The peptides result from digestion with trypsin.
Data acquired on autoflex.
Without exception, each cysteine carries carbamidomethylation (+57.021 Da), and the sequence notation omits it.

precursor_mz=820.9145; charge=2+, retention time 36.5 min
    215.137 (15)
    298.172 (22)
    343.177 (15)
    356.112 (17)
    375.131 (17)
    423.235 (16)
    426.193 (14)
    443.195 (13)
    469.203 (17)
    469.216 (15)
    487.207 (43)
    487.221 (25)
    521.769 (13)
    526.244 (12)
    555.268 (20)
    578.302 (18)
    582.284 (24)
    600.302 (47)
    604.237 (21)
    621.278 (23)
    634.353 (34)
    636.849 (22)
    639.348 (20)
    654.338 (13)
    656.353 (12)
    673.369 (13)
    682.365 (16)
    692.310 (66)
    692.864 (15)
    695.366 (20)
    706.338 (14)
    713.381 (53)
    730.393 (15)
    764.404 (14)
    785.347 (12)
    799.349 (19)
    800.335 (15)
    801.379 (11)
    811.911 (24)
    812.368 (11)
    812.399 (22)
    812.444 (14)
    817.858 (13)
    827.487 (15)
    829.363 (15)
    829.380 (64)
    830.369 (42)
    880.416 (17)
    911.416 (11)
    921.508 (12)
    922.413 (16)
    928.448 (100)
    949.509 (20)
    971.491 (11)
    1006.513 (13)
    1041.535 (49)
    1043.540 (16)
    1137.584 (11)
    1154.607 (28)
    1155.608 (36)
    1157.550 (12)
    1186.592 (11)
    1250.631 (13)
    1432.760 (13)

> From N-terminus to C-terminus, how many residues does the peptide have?
16 residues long.

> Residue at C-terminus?
R = arginine.

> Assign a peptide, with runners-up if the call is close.
1) GGSGDILLVHATETDR, very high, 99%

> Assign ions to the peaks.
| m/z | ion |
|---|---|
| 928.448 | y8 |
| 692.310 | y6 |
| 829.380 | y7 |
| 713.381 | b8 |
| 1041.535 | y9 |
| 600.302 | b7 |
| 1155.608 | y10 isotope |
| 634.353 | y11++ |
| 1154.607 | y10 |
| 487.221 | b6 |
| 811.911 | precursor-H2O++ |
| 582.284 | b7-H2O |
| 621.278 | y5 |
| 812.399 | precursor-NH3++ |
| 695.366 | b8-H2O |
| 949.509 | b10 |
| 469.203 | b6-H2O |
| 812.444 | b9 |
| 1250.631 | b13 |
| 921.508 | a10 |
| 911.416 | y8-NH3 |
| 1137.584 | y10-NH3 |
| 812.368 | y7-NH3 |

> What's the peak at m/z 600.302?
m/z 600.302 is b7: the first 7 residues (GGSGDIL), charge 1+.